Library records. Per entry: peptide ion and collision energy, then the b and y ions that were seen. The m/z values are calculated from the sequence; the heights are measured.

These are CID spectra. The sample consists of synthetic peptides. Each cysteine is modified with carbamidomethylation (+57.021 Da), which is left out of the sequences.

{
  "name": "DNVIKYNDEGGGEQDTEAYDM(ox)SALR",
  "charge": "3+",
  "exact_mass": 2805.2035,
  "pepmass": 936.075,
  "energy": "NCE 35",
  "masses": [288.203,329.146,359.240,436.203,442.230,446.272,570.325,586.766,593.308,603.275,631.786,644.280,696.307,708.334,733.388,760.337,772.830,801.341,817.850,829.852,847.431,858.362,868.374,871.398,922.884,942.435,962.458,968.414,980.397,1037.419,1049.945,1071.478,1091.500,1107.459,1118.950,1148.522,1172.525,1180.977,1182.998,1205.543,1224.493,1239.540,1260.011,1262.565,1287.552,1316.553,1391.607,1415.611,1519.666,1634.693,1658.696,1735.741],
  "heights": [3,15,7,1,17,14,2,2,15,4,2,9,8,96,11,17,3,9,19,6,22,31,37,100,7,17,15,33,11,10,33,41,21,14,19,9,33,12,34,9,8,28,19,7,26,24,17,6,5,4,1,1],
  "ann": ["y(2)","b(3)","y(3)","y(7)++","b(4)","y(4)","b(5)","y(10)++","y(5)","b(11)++","b(12)++","y(11)++","b(13)++","y(6)","b(6)","b(14)++","y(13)++","y(14)++","b(15)++","y(15)++","b(7)","y(16)++","b(16)++","y(7)","y(17)++","y(8)","b(8)","b(18)++","y(18)++","y(19)++","b(19)++","y(9)","b(9)","b(20)++","y(20)++","b(10)","y(10)","b(21)++","y(21)++","b(11)","b(22)++","y(22)++","b(23)++","b(12)","y(11)","b(24)++","b(13)","y(12)","b(14)","b(15)","y(15)","b(16)"]
}

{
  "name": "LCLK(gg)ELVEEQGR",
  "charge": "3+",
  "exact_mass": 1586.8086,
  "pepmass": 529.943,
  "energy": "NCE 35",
  "masses": [175.119,232.140,245.124,274.122,309.646,315.176,359.180,360.199,379.697,387.206,415.722,436.239,480.243,485.773,489.242,550.294,601.312,614.816,618.284,629.344,657.854,678.845,707.356,717.353,737.870,758.387,830.437,871.471,959.479,970.539],
  "heights": [3,9,2,18,4,2,11,19,3,13,6,23,5,42,37,13,30,6,100,7,61,5,2,34,16,9,4,16,2,7],
  "ann": ["y(1)","y(2)","y(4)++","b(2)","y(5)++","b(4)++","y(6)++","y(3)","b(5)++","b(3)","y(7)++","b(6)++","y(8)++","b(7)++","y(4)","b(8)++","y(9)++","b(9)++","y(5)","b(4)","y(10)++","b(10)++","b(11)++","y(6)","y(11)++","b(5)","y(7)","b(6)","y(8)","b(7)"]
}

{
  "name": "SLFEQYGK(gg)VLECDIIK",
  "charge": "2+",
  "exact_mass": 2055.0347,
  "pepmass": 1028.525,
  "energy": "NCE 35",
  "masses": [348.192,373.281,477.234,488.308,495.270,605.293,616.339,640.338,644.850,648.339,704.859,726.382,768.356,777.381,784.874,790.411,825.378,842.388,854.932,890.465,898.930,928.467,955.472,985.009,989.534,1067.516,1166.584,1231.672,1279.668,1288.693,1408.711,1451.756,1568.741,1579.815,1683.768,1708.857,1796.852,1909.936],
  "heights": [4,7,7,9,2,9,3,2,2,47,3,8,20,73,2,9,6,6,15,100,12,49,10,11,72,32,33,19,31,92,19,54,5,9,10,5,8,9],
  "ann": ["b(3)","y(3)","b(4)","y(4)","y(8)++","b(5)","y(9)++","b(10)++","y(10)++","y(5)","b(11)++","y(11)++","b(6)","y(6)","b(12)++","y(12)++","b(7)","b(13)++","y(13)++","y(7)","b(14)++","y(14)++","b(15)++","y(15)++","y(8)","b(8)","b(9)","y(9)","b(10)","y(10)","b(11)","y(11)","b(12)","y(12)","b(13)","y(13)","b(14)","b(15)"]
}

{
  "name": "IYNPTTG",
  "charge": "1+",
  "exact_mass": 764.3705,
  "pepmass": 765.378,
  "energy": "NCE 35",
  "masses": [277.155,278.135,375.187,391.198,488.250,489.230,589.298,652.294,690.346],
  "heights": [3,5,100,11,3,52,18,4,74],
  "ann": ["b(2)","y(3)","y(4)","b(3)","b(4)","y(5)","b(5)","y(6)","b(6)"]
}

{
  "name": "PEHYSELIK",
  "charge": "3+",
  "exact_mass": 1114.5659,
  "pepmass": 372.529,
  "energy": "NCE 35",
  "masses": [130.602,147.113,182.584,187.144,227.103,251.665,260.197,264.116,295.181,307.632,364.162,428.695,445.243,485.237,502.324,509.764,527.225,589.356,614.257,743.299,752.419,856.384],
  "heights": [19,30,14,3,6,1,12,14,9,49,100,30,6,12,47,20,7,50,6,10,7,35],
  "ann": ["y(2)++","y(1)","b(3)++","y(3)++","b(2)","y(4)++","y(2)","b(4)++","y(5)++","b(5)++","b(3)","b(7)++","y(7)++","b(8)++","y(4)","y(8)++","b(4)","y(5)","b(5)","b(6)","y(6)","b(7)"]
}

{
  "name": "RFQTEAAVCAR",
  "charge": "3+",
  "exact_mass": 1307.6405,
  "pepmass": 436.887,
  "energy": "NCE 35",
  "masses": [175.119,246.156,253.131,288.650,304.177,324.168,331.666,367.185,388.690,402.704,406.187,452.238,505.255,532.253,533.283,576.292,647.329,662.326,733.363,804.400],
  "heights": [15,9,24,27,3,33,15,48,6,100,67,52,73,12,9,33,33,27,24,24],
  "ann": ["y(1)","y(2)","y(4)++","y(5)++","b(2)","y(6)++","b(5)++","b(6)++","y(7)++","b(7)++","y(3)","b(8)++","y(4)","b(9)++","b(4)","y(5)","y(6)","b(5)","b(6)","b(7)"]
}

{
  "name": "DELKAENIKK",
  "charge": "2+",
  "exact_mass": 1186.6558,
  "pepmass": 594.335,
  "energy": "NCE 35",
  "masses": [245.077,275.208,358.161,388.292,415.758,472.300,486.256,502.335,521.282,536.822,557.293,631.377,686.336,702.414,800.378,830.509,913.463,943.594,1041.557],
  "heights": [27,6,7,2,13,100,3,16,3,32,8,15,10,69,4,23,22,8,27],
  "ann": ["b(2)","y(2)","b(3)","y(3)","y(7)++","y(8)++","b(4)","y(4)","b(9)++","y(9)++","b(5)","y(5)","b(6)","y(6)","b(7)","y(7)","b(8)","y(8)","b(9)"]
}